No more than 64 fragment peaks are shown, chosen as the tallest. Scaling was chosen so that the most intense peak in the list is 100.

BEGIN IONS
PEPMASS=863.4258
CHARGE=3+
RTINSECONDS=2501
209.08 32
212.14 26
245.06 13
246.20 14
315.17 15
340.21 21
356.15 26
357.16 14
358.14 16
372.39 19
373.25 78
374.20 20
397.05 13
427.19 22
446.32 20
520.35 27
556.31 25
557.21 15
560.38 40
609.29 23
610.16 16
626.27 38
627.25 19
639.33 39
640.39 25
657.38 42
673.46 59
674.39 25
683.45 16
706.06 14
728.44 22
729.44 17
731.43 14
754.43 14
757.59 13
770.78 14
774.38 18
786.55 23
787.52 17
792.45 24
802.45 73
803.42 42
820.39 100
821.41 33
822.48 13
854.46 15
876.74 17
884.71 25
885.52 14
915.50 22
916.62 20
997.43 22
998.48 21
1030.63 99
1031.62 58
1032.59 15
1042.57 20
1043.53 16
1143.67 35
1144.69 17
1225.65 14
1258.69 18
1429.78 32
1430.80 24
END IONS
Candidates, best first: {"AHFAETYPNQGNDIDEILNSLVK": 0.99}
Modified residues: none
Calculated monoisotopic mass: 2587.2554 Da
Bond coverage: 16 of 22
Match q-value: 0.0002
Neutral mass: 2587.256 Da
Order not shown by the fragments: A1-H2, P8-Q10, G11-N12, S20-L21, V22-K23
Peak annotations:
209.08 → b2
246.20 → y2
356.15 → b3
427.19 → b4
446.32 → y4
556.31 → b5
560.38 → y5
639.33 → b6-H2O
657.38 → b6
673.46 → y6
674.39 → y6 iso1
786.55 → y7
792.45 → a7
802.45 → b7-H2O
803.42 → b7-H2O iso1
820.39 → b7
821.41 → b7 iso1
915.50 → y8
1030.63 → y9
1031.62 → y9 iso1
1143.67 → y10
1144.69 → y10 iso1
1258.69 → y11
1429.78 → y13
1430.80 → y13 iso1

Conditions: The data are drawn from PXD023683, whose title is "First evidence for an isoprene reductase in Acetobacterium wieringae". Proteins were digested with trypsin. The instrument in this experiment was Orbitrap Fusion Lumos; ions were fragmented by HCD. Fragment m/z values are accurate only to about 0.5.